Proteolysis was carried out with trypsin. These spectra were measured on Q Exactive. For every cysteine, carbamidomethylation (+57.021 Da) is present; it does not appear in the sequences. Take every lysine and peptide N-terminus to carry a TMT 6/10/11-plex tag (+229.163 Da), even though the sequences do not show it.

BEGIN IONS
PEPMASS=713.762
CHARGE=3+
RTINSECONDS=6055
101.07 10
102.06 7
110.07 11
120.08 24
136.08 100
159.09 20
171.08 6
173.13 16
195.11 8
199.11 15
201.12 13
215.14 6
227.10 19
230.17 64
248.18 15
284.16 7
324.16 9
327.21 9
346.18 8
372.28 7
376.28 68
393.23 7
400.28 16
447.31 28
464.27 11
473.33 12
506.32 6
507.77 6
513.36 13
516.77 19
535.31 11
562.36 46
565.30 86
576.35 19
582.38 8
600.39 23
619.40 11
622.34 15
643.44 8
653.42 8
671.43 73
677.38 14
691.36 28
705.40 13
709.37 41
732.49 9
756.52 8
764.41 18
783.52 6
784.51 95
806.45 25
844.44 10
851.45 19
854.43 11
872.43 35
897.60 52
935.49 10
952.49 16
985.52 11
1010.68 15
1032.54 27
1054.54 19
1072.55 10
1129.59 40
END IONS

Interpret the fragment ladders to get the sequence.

Precursor m/z 713.762, charge 3+, neutral mass 2138.264 Da.

y series (read from the C-terminus; start 19.018, water plus a proton):
y1 376.28: +357.26 = K(+229.16)
y2 447.31: +71.03 = A
y3 576.35: +129.04 = E
y4 705.40: +129.05 = E
y5 806.45: +101.05 = T
y6 935.49: +129.04 = E
y7 1032.54: +97.05 = P
y8 1129.59: +97.05 = P
End of the y ladder to MH+: 1009.68 = a gap, not read here

Here is the b series, read from the N-terminus and starting from a proton (1.007):
b2 400.28: +399.27 = a gap that fits A + V, or G + L/I, after taking off the terminal +229.16 (order open)
b3 513.36: +113.08 = L/I
b4 600.39: +87.03 = S
b5 671.43: +71.04 = A
b6 784.51: +113.08 = L/I
b7 897.60: +113.09 = L/I
b8 1010.68: +113.08 = L/I

These singly charged ions give only part of the sequence: (399.27 Da)LSALLLPPETEEAK. I and L are not distinguished.

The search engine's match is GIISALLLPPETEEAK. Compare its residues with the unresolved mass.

399.27 Da is [TMT6plex]-GI, whose residues add up to 399.268.
Calculated mass 2138.260 Da; observed 2138.264 Da.

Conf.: very strong
Identified fragments:
* 102.06 = Imm-E
* 173.13 = internal IS-CO
* 195.11 = internal PP
* 199.11 = internal PE-CO
* 201.12 = internal IS
* 227.10 = internal PE
* 230.17 = cleaved tag
* 324.16 = internal PPE
* 372.28 = a2
* 376.28 = y1
* 400.28 = b2
* 447.31 = y2
* 507.77 = y7-H2O²⁺
* 513.36 = b3
* 516.77 = y7²⁺
* 565.30 = y8²⁺
* 576.35 = y3
* 582.38 = b4-H2O
* 600.39 = b4
* 643.44 = a5
* 653.42 = b5-H2O
* 671.43 = b5
* 705.40 = y4
* 756.52 = a6
* 784.51 = b6
* 806.45 = y5
* 897.60 = b7
* 935.49 = y6
* 1010.68 = b8
* 1032.54 = y7
* 1129.59 = y8
Probable second peptide in the scan: YAASSYLSLTSSDWK [z=3] - b2 464.27, b3 535.31, y2 562.36, b4 622.34, y3 677.38, b5 709.37, y4 764.41, y5 851.45, b6 872.43, y6 952.49, b7 985.52, b8 1072.55